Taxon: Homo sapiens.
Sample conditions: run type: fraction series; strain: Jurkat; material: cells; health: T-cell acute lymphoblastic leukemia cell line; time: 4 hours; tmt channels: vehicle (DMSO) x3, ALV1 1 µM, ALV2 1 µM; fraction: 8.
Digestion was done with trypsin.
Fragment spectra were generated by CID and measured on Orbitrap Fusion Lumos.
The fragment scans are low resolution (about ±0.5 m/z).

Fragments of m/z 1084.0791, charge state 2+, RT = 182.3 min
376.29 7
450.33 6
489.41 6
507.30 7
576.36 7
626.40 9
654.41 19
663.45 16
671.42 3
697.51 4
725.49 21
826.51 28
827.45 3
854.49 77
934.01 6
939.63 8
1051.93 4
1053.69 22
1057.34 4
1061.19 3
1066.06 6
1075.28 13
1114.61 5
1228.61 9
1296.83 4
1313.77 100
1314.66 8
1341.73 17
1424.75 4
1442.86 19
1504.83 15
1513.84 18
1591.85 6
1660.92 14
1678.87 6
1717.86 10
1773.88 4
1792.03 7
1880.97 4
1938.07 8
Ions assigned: [(376.29, "y(1) +K(+229.16)"), (576.36, "y(3) +SL"), (663.45, "y(4) +S"), (826.51, "y(5) +Y"), (939.63, "y(6) +L"), (1053.69, "y(7) +N"), (1313.77, "y(9) +PY"), (1442.86, "y(10) +E"), (1513.84, "y(11) +A"), (1660.92, "y(12) +F"), (1717.86, "y(13) +G"), (1880.97, "y(14) +Y"), (450.33, "b(2) +(+229.16)-GY"), (507.30, "b(3) +G"), (654.41, "b(4) +F"), (725.49, "b(5) +A"), (854.49, "b(6) +E"), (1114.61, "b(8) +PY"), (1228.61, "b(9) +N"), (1341.73, "b(10) +L"), (1504.83, "b(11) +Y"), (1591.85, "b(12) +S"), (1678.87, "b(13) +S"), (1792.03, "b(14) +L"), (1296.83, "y(9)-NH3"), (1424.75, "y(10)-H2O"), (1773.88, "b(14)-H2O"), (626.40, "a(4)"), (697.51, "a(5)"), (1075.28, "precursor-H2O++"), (827.45, "y(5) 13C"), (1314.66, "y(9) 13C")]
Proposed peptides:
1) (+229.16)-GYGFAEPYNLYSSLK(+229.16) (prob. 0.99)
Calculated mass: 2166.1403 Da; Precursor mass error: +1.5 ppm; Measured neutral mass: 2166.144 Da; Order taken from the database: P7-Y8